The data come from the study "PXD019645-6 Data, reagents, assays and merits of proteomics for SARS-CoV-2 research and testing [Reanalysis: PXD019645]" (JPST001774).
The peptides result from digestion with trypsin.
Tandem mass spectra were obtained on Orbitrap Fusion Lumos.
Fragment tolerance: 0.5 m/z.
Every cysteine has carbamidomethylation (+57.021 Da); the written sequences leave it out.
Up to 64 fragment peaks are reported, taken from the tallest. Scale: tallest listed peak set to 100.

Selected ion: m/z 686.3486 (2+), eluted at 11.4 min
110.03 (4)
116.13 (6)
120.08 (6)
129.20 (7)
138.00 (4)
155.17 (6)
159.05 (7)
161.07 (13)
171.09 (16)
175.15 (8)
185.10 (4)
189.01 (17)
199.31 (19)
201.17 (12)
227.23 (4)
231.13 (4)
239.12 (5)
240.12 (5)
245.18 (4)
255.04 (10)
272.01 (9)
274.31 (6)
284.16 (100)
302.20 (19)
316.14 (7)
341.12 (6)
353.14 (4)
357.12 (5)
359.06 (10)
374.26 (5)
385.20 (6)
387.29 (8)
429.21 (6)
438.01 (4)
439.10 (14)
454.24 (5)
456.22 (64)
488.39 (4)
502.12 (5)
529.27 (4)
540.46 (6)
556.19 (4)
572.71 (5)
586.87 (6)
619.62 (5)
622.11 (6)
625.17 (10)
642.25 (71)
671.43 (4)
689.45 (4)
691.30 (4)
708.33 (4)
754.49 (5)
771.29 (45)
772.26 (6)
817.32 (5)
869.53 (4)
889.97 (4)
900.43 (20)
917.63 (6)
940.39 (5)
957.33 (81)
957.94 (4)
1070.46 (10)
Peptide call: TSLIGEEWPSPR (high)
Modified residues: none | Mass error: -0.3 ppm | Stretches of unproven order: T1-S2
Assignments:
110.03 (4) (unknown)
116.13 (6) (unknown)
120.08 (6) (unknown)
129.20 (7) (unknown)
138.00 (4) (unknown)
155.17 (6) (unknown)
159.05 (7) (imm(W))
161.07 (13) (a2)
171.09 (16) (b2-H2O)
175.15 (8) (y1)
185.10 (4) (unknown)
189.01 (17) (b2)
199.31 (19) (unknown)
201.17 (12) (unknown)
227.23 (4) (unknown)
231.13 (4) (unknown)
239.12 (5) (unknown)
240.12 (5) (unknown)
245.18 (4) (unknown)
255.04 (10) (y2-NH3)
272.01 (9) (y2)
274.31 (6) (unknown)
284.16 (100) (b3-H2O)
302.20 (19) (b3)
316.14 (7) (unknown)
341.12 (6) (y3-H2O)
353.14 (4) (unknown)
357.12 (5) (unknown)
359.06 (10) (y3)
374.26 (5) (unknown)
385.20 (6) (unknown)
387.29 (8) (a4)
429.21 (6) (unknown)
438.01 (4) (unknown)
439.10 (14) (y4-NH3)
454.24 (5) (b5-H2O)
456.22 (64) (y4)
488.39 (4) (unknown)
502.12 (5) (unknown)
529.27 (4) (unknown)
540.46 (6) (unknown)
556.19 (4) (unknown)
572.71 (5) (unknown)
586.87 (6) (unknown)
619.62 (5) (unknown)
622.11 (6) (unknown)
625.17 (10) (y5-NH3)
642.25 (71) (y5)
671.43 (4) (unknown)
689.45 (4) (unknown)
691.30 (4) (unknown)
708.33 (4) (unknown)
754.49 (5) (unknown)
771.29 (45) (y6)
772.26 (6) (y6 13C)
817.32 (5) (unknown)
869.53 (4) (unknown)
889.97 (4) (unknown)
900.43 (20) (y7)
917.63 (6) (unknown)
940.39 (5) (y8-NH3)
957.33 (81) (y8)
957.94 (4) (unknown)
1070.46 (10) (y9)